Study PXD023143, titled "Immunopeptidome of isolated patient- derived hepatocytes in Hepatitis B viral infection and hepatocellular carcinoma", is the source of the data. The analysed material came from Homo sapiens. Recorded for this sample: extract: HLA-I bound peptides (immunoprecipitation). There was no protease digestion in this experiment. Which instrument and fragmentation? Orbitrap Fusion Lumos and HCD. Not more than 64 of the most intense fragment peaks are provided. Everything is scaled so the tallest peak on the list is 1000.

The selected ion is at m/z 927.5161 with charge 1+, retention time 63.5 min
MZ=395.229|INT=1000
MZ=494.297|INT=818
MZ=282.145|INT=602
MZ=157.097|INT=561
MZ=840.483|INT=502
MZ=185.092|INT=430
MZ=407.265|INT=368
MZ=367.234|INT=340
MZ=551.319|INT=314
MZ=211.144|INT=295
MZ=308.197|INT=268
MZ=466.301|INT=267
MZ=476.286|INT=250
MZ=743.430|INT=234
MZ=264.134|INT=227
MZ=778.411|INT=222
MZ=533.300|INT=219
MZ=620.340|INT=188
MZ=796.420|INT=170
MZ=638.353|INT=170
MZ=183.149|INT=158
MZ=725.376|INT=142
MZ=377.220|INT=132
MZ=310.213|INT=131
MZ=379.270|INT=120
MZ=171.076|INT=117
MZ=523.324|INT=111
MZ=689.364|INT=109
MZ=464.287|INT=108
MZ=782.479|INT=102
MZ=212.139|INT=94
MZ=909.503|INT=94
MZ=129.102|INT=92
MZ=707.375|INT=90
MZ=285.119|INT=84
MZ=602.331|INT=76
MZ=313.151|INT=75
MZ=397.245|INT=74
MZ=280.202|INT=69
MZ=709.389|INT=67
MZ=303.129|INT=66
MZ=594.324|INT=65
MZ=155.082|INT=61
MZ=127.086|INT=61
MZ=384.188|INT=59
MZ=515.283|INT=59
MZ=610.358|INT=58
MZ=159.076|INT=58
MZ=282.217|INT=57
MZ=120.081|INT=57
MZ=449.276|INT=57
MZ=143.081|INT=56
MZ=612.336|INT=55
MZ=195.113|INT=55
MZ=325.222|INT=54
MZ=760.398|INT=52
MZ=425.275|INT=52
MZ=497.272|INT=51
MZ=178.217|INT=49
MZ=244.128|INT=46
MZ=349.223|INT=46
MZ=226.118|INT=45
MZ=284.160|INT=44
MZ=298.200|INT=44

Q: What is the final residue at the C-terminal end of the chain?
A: Leucine or isoleucine, written L/I.

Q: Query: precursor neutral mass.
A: First m/z − 1.00728, then × 1: 926.509 Da.

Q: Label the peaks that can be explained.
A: b4 at 395.229; b5 at 494.297; b3 at 282.145; a2 at 157.097; y9 at 840.483; b2 at 185.092; internal PPLV at 407.265; a4 at 367.234; b6 at 551.319; internal PL at 211.144; internal PPL at 308.197; a5 at 466.301; b5-H2O at 476.286; y8 at 743.430; b9-H2O at 778.411; b7-H2O at 620.340; b9 at 796.420; b7 at 638.353; internal PL-CO at 183.149; b8 at 725.376; internal PLV at 310.213; a6 at 523.324; internal PPLVG at 464.287; precursor-H2O at 909.503; b8-H2O at 707.375; internal GSSA at 303.129; y6-H2O at 515.283; a7 at 610.358; internal SA at 159.076; internal PP at 195.113; internal VGS at 244.128; internal VGS-H2O at 226.118

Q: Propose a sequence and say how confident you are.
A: SPPLVGSSAL, probability 99%